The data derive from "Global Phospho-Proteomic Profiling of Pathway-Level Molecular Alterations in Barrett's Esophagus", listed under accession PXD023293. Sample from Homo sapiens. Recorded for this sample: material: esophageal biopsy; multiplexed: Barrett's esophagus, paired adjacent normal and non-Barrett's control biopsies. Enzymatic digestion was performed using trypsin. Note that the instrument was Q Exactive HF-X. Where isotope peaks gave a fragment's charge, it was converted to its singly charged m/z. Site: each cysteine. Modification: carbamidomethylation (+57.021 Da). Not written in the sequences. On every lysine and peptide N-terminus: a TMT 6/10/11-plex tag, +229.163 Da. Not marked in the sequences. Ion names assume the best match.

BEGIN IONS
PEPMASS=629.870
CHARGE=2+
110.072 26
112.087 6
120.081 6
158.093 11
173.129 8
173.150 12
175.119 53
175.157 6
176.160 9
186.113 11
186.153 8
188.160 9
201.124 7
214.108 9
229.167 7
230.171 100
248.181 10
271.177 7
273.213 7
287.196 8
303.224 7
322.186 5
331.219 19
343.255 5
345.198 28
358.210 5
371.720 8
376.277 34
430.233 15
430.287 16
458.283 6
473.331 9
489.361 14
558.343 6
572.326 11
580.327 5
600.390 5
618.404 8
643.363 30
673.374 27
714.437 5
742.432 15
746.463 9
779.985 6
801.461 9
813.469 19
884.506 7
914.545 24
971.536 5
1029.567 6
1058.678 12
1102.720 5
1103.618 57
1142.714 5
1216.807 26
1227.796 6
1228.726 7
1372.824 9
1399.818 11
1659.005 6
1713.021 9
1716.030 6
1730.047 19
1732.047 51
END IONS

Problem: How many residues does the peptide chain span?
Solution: Number of residues: 10.

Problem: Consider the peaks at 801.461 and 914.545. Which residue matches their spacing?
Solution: The observed gap, 113.084, agrees with the residue mass of leucine or isoleucine (L/I), 113.084.

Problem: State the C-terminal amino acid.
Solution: Arginine, symbol R.

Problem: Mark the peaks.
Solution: 112.087 -> Imm-R-17, 158.093 -> y1-17, 175.119 -> y1, 230.171 -> cleaved tag, 271.177 -> y2-17, 345.198 -> b1, 358.210 -> y3-17, 430.287 -> a2, 458.283 -> b2, 572.326 -> b3, 643.363 -> b4, 714.437 -> a5, 742.432 -> b5, 801.461 -> y8, 813.469 -> b6, 884.506 -> b7, 914.545 -> y9, 971.536 -> b8

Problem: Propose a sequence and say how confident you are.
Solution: DINAVAASLR
Match confidence: very high, 99%

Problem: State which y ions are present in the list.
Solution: y1, y8 and y9.

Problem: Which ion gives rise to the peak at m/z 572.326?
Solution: The ion b3 gives the peak at m/z 572.326; it corresponds to the first 3 residues (DIN), charge 1+.

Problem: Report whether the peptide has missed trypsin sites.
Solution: No, none.